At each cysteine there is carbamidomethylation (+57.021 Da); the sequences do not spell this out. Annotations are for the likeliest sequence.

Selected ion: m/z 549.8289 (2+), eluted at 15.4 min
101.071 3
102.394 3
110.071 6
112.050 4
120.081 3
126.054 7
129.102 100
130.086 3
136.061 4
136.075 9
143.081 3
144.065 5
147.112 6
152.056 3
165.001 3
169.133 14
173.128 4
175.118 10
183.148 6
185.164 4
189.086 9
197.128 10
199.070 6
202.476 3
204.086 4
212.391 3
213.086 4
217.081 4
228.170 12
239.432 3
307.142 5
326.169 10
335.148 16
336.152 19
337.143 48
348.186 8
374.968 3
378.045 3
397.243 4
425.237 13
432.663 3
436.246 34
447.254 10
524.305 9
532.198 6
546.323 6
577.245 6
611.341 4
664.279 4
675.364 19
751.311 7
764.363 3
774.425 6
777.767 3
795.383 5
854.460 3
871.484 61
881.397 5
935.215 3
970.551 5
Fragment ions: 147.11 [y1]; 348.19 [y3]; 447.25 [y4]; 546.32 [y5]; 675.36 [y6]; 774.43 [y7]; 871.48 [y8]; 436.25 [y8^2+]; 970.55 [y9]; 228.17 [b2]; 129.10 [y1-H2O]; 130.09 [y1-NH3]; 854.46 [y8-NH3]; 326.17 [int. PVE]; 425.24 [int. VPVE]; 524.31 [int. PVEVV]; 611.34 [int. PVEVVS]
Best hit: KVPVEVVSNK
Certainty: firm, 99%
Alternative assignments: none
Mods: none; Molecular formula: C49H87N13O15; Error: -1.1 ppm; Intensity explained: 52%; Bonds covered: 8 of 9; Source protein: Filamin-A-like (LOC116305872, A0A6P8IWE9); Residues: 1466-1475; Neutral mass: 1097.643 Da; Order not shown by the fragments: S8-N9

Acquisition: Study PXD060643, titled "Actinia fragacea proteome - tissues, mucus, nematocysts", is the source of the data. The specimen is from Actinia fragacea. Sample conditions: extract: SDT buffer protein extract, trypsin digest. Proteolytic enzyme: trypsin. Which instrument? Q Exactive HF.